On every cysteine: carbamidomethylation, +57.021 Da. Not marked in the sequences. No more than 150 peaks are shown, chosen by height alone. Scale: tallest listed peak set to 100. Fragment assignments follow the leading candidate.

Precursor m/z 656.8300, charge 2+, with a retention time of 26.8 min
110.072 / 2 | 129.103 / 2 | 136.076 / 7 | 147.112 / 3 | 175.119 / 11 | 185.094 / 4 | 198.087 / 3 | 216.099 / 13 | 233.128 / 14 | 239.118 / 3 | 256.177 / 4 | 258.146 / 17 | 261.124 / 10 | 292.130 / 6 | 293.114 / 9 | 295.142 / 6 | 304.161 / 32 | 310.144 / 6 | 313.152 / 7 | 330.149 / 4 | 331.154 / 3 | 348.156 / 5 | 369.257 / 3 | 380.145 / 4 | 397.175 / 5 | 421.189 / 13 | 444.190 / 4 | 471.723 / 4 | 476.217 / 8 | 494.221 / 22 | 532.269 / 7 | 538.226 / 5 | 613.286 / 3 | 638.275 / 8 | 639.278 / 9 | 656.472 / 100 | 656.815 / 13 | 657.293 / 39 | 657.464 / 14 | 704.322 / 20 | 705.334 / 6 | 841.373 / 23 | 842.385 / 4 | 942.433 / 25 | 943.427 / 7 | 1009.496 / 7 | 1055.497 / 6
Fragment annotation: 110.072 Imm-H, 175.119 y1, 258.146 b3, 304.161 y2, 421.189 y7(2+), 471.723 y8(2+), 532.269 y4, 704.322 y6, 841.373 y7, 942.433 y8, 1009.496 b10, 1055.497 y9
Suggested sequence: SGLLTHGDLDER, 0.99
Explained intensity: 31%
Bond coverage: 7 of 11
Neutral mass: 1311.645 Da

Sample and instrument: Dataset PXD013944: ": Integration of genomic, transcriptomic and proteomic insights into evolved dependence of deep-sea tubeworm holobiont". Metaproteomic profiling of the symbiont-bearing trophosome of a methane-seep tubeworm, integrated with symbiont genome and holobiont transcriptome data, to study host-symbiont interdependence. Trophosome tissue from three individuals served as replicates; there are no experimental treatment groups. Sample details: organism: Paraescarpia echinospica with endosymbiont; material: trophosome; setting: deep-sea cold seep. Protease: trypsin. The mass spectrometer used for acquisition was LTQ Orbitrap.